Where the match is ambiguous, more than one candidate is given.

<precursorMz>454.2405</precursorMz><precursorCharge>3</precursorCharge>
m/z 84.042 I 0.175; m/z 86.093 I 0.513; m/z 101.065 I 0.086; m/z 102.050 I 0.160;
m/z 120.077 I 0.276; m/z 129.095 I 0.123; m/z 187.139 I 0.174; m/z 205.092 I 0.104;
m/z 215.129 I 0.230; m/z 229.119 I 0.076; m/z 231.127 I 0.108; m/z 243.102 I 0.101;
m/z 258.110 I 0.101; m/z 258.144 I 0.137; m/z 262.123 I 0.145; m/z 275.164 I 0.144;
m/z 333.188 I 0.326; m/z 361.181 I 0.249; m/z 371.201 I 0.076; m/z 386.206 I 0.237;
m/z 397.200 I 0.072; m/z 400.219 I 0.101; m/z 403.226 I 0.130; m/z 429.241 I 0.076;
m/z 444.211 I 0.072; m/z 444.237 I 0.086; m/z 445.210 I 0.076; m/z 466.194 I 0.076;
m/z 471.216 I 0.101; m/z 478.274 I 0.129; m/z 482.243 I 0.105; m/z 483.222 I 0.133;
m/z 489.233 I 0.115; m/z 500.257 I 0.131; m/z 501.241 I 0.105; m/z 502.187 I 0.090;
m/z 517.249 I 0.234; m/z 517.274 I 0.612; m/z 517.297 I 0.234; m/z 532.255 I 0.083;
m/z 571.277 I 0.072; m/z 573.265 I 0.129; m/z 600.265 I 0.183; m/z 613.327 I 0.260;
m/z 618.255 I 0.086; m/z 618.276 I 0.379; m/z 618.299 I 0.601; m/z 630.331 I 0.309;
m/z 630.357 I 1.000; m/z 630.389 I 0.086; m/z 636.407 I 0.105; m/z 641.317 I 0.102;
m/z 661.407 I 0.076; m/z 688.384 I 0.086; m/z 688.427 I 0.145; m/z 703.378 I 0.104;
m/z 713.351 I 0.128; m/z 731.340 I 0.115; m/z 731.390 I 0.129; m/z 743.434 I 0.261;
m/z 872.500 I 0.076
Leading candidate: FGGVQELLNQQK (confident)
PTMs: none
Chemical formula: C60H97N17O19
Mass error: -11.0 ppm
Matched intensity: 36%
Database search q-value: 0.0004
Ions assigned: y5+ 630.357 | y4+ 517.274 | b6+ 618.299 | y6+ 743.434 | y5-NH3+ 613.327 | b4+ 361.181 | y3-NH3+ 386.206 | b3+ 262.123 | y2-NH3+ 258.144 | y3+ 403.226 | b7-H2O+ 713.351 | y7+ 872.500

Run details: Biological source: Homo sapiens. Sample conditions: strain: induced pluripotent stem cell line 606A1, passage 46; material: cell lysate. Enzyme: trypsin. The data come from TripleTOF 5600.